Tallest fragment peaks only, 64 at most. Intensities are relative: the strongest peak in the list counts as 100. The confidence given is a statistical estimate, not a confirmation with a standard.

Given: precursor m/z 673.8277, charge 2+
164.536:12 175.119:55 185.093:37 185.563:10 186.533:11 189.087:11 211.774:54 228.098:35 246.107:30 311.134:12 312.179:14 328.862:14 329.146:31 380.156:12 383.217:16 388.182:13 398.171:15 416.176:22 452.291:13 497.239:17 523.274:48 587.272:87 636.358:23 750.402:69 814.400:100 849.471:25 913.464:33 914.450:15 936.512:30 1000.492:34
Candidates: {"SGTTSVNIGM[+15.9949]AHR": "almost certain, 99%"}
Modifications: oxidation on M10
Chemical formula: C53H91N19O20S
Monoisotopic mass: 1345.6408 Da
Share of listed intensity explained: 70%
Cleavages seen: 8 of 12
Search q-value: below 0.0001
Source protein: 2-oxoglutarate dehydrogenase E1 component (odhA, P23129)
Observed mass: 1345.641 Da
Residues whose order the peaks leave open: S1-T3, N7-I8, G9-M10
Assignments:
y7 814.400
y5 587.272
y7-CH4SO 750.402
y1 175.119
y5-CH4SO 523.274
b3-H2O 228.098
y9 1000.492
y8 913.464
b4-H2O 329.146
b3 246.107
y8-CH4SO 849.471
y6-CH4SO 636.358
b5-H2O 416.176
y3 383.217
y2 312.179
int. TS 189.087

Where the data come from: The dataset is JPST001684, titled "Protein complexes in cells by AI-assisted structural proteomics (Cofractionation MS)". The specimen is from Bacillus subtilis subsp. subtilis str. 168. The sample: strain: 168. Digestion was done with trypsin. Instrument: Q Exactive.